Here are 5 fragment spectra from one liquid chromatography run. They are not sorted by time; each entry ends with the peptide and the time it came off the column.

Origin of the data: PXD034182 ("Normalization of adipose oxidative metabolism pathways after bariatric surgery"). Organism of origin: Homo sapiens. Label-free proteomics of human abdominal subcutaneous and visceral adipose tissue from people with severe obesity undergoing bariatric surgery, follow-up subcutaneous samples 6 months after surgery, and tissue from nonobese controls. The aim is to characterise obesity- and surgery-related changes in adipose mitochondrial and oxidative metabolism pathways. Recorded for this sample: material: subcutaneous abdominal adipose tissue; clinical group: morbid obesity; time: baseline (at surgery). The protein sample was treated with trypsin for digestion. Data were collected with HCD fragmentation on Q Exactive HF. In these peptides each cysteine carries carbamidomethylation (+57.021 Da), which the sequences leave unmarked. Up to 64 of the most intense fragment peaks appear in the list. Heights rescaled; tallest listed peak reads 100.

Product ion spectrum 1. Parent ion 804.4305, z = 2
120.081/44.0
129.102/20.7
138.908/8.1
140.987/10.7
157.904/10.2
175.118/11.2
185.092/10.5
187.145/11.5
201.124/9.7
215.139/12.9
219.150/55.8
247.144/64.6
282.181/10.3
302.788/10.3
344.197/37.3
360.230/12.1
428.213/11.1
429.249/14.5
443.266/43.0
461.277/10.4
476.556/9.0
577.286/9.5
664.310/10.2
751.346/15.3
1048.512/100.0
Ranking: {"VFLTVPSLSSTAEEK": "confident"}
Peaks accounted for: y5 at 577.286, y6 at 664.310, y7 at 751.346, y10 at 1048.512, b2 at 247.144, b3 at 360.230, b4 at 461.277, y1-H2O at 129.102, b4-H2O at 443.266, a2 at 219.150, int(PS) at 185.092, int(LT-CO) at 187.145, int(TV) at 201.124, int(LT) at 215.139, imm(F) at 120.081
Elution time: 65.5 minutes

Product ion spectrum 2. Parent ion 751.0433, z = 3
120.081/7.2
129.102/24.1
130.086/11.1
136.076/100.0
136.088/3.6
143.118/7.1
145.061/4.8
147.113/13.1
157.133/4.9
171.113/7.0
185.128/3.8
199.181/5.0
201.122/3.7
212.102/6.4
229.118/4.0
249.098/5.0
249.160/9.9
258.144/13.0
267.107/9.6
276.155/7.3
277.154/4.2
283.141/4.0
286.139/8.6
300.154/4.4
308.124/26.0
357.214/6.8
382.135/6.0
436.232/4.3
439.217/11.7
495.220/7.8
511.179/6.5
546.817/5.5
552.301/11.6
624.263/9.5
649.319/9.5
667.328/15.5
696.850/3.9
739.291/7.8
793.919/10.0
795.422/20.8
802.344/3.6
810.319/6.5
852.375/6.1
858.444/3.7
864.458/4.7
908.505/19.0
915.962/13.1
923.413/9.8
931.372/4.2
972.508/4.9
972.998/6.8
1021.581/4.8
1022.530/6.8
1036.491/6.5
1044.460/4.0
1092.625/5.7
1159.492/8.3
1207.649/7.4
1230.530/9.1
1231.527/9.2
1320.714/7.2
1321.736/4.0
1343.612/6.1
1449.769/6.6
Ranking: {"SGYIDEHELDALLKDLYEK": "confident"}
Peaks accounted for: y1 at 147.113, y2 at 276.155, y3 at 439.217, y4 at 552.301, y5 at 667.328, y6 at 795.422, y7 at 908.505, y8 at 1021.581, y9 at 1092.625, y9^2 at 546.817, y10 at 1207.649, y12 at 1449.769, y13^2 at 793.919, y14^2 at 858.444, y15^2 at 915.962, y16^2 at 972.508, b2 at 145.061, b3 at 308.124, b7 at 802.344, b8 at 931.372, b9 at 1044.460, b10 at 1159.492, b11 at 1230.530, b12 at 1343.612, y1-H2O at 129.102, y1-NH3 at 130.086, y2-H2O at 258.144, y5-H2O at 649.319, int(AL-CO) at 157.133, int(AL) at 185.128, int(ID-CO) at 201.122, int(ID) at 229.118, int(EH-H2O) at 249.098, int(YI-CO) at 249.160, int(EH) at 267.107, int(YI) at 277.154, int(LDA) at 300.154, int(LKD) at 357.214, int(DEH) at 382.135, int(IDEH) at 495.220, int(DEHE) at 511.179, imm(Y) at 136.076, b11+i at 1231.527
Elution time: 90.8 minutes

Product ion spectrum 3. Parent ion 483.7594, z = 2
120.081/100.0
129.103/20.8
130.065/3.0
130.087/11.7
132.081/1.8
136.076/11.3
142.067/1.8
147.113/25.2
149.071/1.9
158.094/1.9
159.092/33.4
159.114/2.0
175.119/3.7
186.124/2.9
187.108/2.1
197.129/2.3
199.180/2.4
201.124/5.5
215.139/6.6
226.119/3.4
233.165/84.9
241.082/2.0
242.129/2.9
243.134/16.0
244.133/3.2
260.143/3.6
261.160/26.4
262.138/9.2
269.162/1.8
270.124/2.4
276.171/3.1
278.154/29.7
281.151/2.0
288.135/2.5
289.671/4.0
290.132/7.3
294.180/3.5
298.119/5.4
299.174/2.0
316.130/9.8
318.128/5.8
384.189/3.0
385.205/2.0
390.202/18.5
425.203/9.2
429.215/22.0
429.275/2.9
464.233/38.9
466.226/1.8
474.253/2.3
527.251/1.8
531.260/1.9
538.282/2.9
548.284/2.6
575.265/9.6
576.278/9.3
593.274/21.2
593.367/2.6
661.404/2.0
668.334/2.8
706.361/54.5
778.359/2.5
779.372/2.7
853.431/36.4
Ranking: {"IFIEWMK": "confident"}
Peaks accounted for: y1 at 147.113, y2 at 278.154, y3 at 464.233, y4 at 593.274, y5 at 706.361, y6 at 853.431, b2 at 261.160, y1-H2O at 129.103, y1-NH3 at 130.087, y2-H2O at 260.143, y4-H2O at 575.265, y4-H2O^2 at 288.135, a2 at 233.165, int(IE-CO) at 215.139, int(IE) at 243.134, int(WM-CO) at 290.132, int(EW-H2O) at 298.119, int(EW) at 316.130, int(WM) at 318.128, int(FIE) at 390.202, int(IEW) at 429.215, int(FIEW) at 576.278, imm(F) at 120.081, imm(W) at 159.092
Elution time: 68.8 minutes

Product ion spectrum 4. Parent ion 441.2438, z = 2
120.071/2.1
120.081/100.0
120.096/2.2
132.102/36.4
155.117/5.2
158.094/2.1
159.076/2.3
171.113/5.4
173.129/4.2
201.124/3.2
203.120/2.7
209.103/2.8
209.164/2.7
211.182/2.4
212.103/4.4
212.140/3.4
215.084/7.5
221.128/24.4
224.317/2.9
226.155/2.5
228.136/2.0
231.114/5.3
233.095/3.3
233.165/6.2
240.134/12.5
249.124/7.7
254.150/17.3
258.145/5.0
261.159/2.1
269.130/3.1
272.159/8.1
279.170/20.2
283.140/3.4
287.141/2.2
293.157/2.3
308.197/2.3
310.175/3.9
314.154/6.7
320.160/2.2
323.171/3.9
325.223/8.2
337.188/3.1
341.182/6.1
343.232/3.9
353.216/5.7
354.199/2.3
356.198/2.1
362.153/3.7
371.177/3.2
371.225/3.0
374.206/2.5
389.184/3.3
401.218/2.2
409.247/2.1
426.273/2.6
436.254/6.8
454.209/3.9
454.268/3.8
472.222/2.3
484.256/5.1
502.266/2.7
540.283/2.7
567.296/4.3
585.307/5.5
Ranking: {"IGTVMTFL": "confident"}
Peaks accounted for: y1 at 132.102, y2 at 279.170, b2 at 171.113, b3 at 272.159, b4 at 371.225, b5 at 502.266, y2-H2O at 261.159, b3-H2O at 254.150, b4-H2O at 353.216, b5-H2O at 484.256, b6-H2O at 585.307, a4 at 343.232, int(GT) at 159.076, int(TV-CO) at 173.129, int(TV) at 201.124, int(VM-CO) at 203.120, int(MT-H2O) at 215.084, int(TF-CO) at 221.128, int(VM) at 231.114, int(MT) at 233.095, int(GTV-H2O) at 240.134, int(TF) at 249.124, int(GTV) at 258.145, int(GTVM) at 389.184, imm(F) at 120.081
Elution time: 81.8 minutes

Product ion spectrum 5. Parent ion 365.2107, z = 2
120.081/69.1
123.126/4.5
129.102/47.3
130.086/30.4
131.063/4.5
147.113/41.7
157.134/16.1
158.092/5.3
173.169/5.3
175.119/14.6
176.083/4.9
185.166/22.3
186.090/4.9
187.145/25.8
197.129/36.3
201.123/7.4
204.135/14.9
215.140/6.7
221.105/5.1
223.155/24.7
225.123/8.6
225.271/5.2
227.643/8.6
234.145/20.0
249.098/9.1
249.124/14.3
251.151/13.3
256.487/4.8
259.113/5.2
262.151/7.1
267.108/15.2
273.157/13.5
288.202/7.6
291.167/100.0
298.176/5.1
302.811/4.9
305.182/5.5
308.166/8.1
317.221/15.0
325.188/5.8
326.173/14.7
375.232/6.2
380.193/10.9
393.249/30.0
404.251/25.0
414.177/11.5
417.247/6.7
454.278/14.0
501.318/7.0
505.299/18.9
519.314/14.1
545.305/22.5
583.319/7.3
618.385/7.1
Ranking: {"[Gln->pyro-Glu]-QITSVAK": "confident"}
Peaks accounted for: y1 at 147.113, y3 at 317.221, y4 at 404.251, y5 at 505.299, y6 at 618.385, b2 at 225.123, b3 at 326.173, b6 at 583.319, y1-H2O at 129.102, y1-NH3 at 130.086, y2-NH3 at 201.123, b3-H2O at 308.166, a2 at 197.129, a3 at 298.176
Elution time: 20.7 minutes